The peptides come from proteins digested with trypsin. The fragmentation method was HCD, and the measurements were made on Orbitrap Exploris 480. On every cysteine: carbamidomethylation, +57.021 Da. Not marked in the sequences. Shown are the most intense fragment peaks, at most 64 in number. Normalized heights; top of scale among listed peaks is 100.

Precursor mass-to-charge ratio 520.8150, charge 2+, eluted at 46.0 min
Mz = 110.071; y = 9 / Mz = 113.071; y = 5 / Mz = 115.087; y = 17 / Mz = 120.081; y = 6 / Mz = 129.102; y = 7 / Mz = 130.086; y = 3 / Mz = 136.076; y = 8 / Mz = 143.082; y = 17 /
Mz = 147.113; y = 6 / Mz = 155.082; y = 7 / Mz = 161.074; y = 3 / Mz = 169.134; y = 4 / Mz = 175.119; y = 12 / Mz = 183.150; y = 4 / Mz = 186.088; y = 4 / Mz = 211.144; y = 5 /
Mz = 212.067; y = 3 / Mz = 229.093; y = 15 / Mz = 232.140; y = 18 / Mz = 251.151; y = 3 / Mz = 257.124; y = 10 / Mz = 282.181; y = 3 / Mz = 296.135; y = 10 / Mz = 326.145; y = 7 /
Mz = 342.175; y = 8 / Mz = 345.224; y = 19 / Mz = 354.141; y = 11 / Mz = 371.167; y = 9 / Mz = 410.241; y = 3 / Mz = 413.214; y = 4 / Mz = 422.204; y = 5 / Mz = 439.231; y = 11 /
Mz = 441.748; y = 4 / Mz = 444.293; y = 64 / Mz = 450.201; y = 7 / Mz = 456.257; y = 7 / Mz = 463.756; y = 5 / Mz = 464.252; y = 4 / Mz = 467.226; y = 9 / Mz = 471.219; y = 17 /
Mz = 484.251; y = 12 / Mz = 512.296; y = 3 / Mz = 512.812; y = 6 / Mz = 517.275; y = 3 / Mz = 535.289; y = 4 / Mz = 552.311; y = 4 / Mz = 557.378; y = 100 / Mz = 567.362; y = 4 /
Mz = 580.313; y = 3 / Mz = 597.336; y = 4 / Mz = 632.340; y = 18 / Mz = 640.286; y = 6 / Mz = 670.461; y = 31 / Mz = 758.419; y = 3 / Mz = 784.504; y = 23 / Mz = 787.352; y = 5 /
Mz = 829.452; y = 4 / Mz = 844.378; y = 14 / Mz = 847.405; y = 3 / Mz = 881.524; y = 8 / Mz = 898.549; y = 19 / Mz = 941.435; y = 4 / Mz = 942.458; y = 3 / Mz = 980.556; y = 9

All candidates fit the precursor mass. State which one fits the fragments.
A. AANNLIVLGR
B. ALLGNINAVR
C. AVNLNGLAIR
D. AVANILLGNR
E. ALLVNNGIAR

Candidate A.

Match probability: 99%
Fragment assignments: 115.087 [a2]; 143.082 [b2]; 175.119 [y1]; 186.088 [internal AN]; 229.093 [internal NN]; 232.140 [y2]; 257.124 [b3]; 342.175 [internal NNL]; 345.224 [y3]; 354.141 [b4-NH3]; 371.167 [b4]; 413.214 [internal ANNL]; 444.293 [y4]; 456.257 [a5]; 467.226 [b5-NH3]; 484.251 [b5]; 512.296 [precursor-NH3++]; 557.378 [y5]; 580.313 [b6-NH3]; 597.336 [b6]; 670.461 [y6]; 784.504 [y7]; 881.524 [y8-NH3]; 898.549 [y8]